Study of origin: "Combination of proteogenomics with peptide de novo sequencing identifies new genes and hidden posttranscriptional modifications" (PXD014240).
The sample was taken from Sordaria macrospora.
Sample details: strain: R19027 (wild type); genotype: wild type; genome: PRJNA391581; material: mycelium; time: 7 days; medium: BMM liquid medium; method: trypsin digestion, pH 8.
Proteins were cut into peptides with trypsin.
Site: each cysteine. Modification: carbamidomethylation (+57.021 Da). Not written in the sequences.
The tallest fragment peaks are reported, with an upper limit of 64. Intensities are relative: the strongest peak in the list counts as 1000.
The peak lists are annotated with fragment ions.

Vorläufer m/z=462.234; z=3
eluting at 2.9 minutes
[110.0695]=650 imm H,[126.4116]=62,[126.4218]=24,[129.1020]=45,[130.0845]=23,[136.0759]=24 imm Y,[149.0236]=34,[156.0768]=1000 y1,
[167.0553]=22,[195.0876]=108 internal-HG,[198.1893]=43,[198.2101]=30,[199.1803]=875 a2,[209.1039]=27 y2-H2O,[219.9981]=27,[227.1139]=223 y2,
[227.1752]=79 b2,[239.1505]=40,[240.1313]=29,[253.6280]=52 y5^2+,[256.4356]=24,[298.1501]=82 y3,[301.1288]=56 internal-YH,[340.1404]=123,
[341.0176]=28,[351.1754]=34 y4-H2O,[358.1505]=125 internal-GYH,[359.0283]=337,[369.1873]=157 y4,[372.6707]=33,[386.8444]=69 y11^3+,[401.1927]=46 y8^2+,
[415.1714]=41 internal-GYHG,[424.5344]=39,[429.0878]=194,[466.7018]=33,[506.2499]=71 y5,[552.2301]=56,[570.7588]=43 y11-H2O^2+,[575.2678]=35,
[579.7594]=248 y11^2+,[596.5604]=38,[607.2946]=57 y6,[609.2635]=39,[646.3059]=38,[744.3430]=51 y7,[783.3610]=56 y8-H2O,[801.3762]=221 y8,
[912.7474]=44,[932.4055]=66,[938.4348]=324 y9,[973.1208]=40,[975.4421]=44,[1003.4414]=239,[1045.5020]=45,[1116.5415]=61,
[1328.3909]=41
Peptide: LIGYHGHTHAAAH (prob. 0.99)
Formula: C62H89N21O16; Source protein: Uncharacterized protein (SMACR_01327, A0A8S8ZUZ6); Location: 329-341; Organism: Sordaria macrospora; Observed mass: 1383.680 Da; Residues whose order the peaks leave open: G3-Y4